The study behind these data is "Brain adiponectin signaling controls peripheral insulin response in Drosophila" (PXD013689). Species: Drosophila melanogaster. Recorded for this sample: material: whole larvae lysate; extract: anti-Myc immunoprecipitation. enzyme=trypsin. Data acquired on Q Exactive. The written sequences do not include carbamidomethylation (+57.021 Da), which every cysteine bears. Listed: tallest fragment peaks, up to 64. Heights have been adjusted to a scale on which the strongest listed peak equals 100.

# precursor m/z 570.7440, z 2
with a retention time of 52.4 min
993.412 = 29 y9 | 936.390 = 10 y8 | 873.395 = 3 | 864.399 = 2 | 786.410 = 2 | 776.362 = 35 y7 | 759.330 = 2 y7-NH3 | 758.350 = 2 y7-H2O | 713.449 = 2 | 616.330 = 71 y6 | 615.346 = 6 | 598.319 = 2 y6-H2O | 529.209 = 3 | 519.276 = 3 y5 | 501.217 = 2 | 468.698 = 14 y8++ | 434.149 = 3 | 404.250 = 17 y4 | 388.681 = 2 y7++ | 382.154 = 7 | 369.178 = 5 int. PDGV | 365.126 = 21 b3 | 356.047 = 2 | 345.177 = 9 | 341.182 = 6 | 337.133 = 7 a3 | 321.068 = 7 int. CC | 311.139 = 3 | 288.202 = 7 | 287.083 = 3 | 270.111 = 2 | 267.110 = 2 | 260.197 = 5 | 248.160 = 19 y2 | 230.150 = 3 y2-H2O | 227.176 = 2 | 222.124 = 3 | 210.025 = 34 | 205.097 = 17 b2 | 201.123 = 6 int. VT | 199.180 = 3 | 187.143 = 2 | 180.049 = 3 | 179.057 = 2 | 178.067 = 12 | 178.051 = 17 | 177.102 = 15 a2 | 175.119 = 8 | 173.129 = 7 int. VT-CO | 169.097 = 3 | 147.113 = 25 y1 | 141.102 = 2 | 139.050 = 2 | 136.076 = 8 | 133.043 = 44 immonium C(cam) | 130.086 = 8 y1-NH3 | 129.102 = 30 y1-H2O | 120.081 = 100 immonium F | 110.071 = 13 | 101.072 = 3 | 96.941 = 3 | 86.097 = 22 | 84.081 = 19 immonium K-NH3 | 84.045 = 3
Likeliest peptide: FGCCPDGVTK
Confidence: secure, 99%
Modifications: only the fixed ones
Chemical formula: C47H73N13O16S2
Calculated mass: 1139.4740 Da
Error: -0.5 ppm
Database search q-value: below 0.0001
Observed mass: 1139.473 Da
Stretches of unproven order: G7-V8